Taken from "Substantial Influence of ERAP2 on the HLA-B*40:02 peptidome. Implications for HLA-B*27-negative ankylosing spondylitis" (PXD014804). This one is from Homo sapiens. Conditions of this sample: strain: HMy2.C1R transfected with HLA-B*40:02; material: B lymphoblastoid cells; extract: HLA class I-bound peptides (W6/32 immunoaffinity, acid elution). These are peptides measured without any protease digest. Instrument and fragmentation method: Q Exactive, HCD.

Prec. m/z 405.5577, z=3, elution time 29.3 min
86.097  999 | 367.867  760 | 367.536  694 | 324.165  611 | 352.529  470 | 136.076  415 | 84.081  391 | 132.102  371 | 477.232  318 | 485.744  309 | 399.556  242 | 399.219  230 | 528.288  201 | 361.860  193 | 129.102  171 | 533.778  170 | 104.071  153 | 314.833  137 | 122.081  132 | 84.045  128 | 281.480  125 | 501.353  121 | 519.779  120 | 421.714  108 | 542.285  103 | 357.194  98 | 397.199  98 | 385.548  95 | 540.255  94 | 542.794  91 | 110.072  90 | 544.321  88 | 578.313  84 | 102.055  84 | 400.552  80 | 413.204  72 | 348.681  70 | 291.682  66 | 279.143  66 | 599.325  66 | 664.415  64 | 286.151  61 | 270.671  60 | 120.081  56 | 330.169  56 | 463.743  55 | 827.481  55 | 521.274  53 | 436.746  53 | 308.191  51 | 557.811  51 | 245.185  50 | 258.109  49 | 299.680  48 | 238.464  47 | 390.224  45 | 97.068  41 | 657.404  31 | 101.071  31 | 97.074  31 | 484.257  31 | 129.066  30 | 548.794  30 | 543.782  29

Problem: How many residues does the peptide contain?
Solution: 9 residues long.

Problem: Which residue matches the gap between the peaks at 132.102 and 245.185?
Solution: The difference is 113.083, which corresponds to leucine or isoleucine (L/I), residue mass 113.084.

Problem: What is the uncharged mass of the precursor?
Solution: Neutral mass = 3 × (m/z − 1.00728) = 1213.651 Da.

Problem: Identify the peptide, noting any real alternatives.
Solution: RERRDEQIL
Assignment confidence: 0.99

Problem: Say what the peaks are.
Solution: 84.05 = Imm-E-H2O; 86.10 = Imm-L/I; 101.07 = Imm-Q; 102.06 = Imm-E; 132.10 = y1; 245.19 = y2; 286.15 = b2; 299.68 = b4^2; 348.68 = b5-NH3^2; 357.19 = b5^2; 399.56 = parent-H2O^3; 413.20 = b6-NH3^2; 421.71 = b6^2; 477.23 = b7-NH3^2; 485.74 = b7^2; 521.27 = y8-NH3^2; 533.78 = b8-NH3^2; 542.29 = b8^2

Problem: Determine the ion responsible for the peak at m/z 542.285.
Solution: m/z 542.285 is assigned as b8^2, that is, the first 8 residues (RERRDEQI), charge 2+.

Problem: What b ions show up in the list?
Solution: b2, b4, b5, b6, b7 and b8.